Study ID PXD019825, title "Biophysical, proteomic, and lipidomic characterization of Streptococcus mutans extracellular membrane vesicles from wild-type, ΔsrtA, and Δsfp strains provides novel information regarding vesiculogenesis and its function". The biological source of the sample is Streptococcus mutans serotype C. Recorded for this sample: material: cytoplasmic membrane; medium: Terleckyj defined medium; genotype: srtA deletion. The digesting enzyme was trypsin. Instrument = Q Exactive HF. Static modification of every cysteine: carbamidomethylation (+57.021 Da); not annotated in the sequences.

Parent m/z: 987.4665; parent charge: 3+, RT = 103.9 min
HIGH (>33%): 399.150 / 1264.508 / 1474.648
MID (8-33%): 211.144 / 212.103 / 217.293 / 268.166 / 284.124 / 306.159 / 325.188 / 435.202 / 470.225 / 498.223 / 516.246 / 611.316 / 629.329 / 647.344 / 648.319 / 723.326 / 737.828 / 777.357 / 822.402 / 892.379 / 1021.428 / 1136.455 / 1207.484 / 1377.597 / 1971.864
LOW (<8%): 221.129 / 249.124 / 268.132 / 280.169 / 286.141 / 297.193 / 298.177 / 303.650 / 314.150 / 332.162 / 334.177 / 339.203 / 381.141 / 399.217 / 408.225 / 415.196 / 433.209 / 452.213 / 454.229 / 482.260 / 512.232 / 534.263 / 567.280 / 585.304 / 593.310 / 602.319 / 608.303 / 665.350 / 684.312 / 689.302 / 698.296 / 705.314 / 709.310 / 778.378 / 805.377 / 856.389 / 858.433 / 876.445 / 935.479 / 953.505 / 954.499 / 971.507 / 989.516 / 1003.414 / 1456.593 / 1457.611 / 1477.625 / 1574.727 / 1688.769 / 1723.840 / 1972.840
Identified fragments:
306.159	y2 +MR
435.202	y3 +E
648.319	y5 +NV
777.357	y6 +E
892.379	y7 +D
1021.428	y8 +E
1136.455	y9 +D
1207.484	y10 +A
1264.508	y11 +G
1377.597	y12 +L
689.302	y12++
1474.648	y13 +P
737.828	y13++
1971.864	y18
249.124	b2 +TF
665.350	b6
876.445	b8 +PN
1003.414	y8-H2O
1457.611	y13-NH3
332.162	b3-H2O
433.209	b4-H2O
647.344	b6-H2O
858.433	b8-H2O
221.129	a2
211.144	internal LP
212.103	internal PN
268.166	internal PLG
284.124	internal PAD
325.188	internal LPN
339.203	internal PLGA
399.150	internal PADD
454.229	internal PLGAD
498.223	internal PADDV
608.303	internal PNIPAD
Rank 1: TFTTTLPNIPADDVPLGADEDENVEMR [almost certain]
PTMs: none | Chemical formula: C126H198N32O48S | Explained intensity: 73% | Protein's organism: Streptococcus mutans | Residues the ladder does not order: T1-F2, T3-L6, P7-N8, P10-V14, N23-V24, M26-R27